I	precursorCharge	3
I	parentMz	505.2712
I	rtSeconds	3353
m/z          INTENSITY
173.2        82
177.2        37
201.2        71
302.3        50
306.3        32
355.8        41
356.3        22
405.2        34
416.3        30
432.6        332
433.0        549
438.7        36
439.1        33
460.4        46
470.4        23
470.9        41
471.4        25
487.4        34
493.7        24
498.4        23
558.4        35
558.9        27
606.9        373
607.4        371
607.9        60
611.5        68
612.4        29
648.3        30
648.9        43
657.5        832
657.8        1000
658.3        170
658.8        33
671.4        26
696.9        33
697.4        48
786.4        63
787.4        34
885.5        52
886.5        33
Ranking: {"SLTPFEEVIDKVH": "99%"}
Mods: none
Calculated monoisotopic mass: 1512.7824 Da
Matched peaks:
* 657.5 = y11++
* 606.9 = y10++
* 173.2 = a2
* 201.2 = b2
* 611.5 = y5
* 786.4 = b7-H2O
* 885.5 = b8-H2O
* 302.3 = b3
* 355.8 = y6++
* 558.4 = y9++
* 787.4 = b7-H2O iso1
* 886.5 = b8-H2O iso1
* 612.4 = y5 iso1
* 498.4 = y4

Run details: Whole-body medaka protein extracts separated by gel electrophoresis and in-gel digested. The sample: organism: Oryzias latipes; material: whole body. The proteins underwent trypsin digestion. Fragment m/z values are accurate only to about 0.5.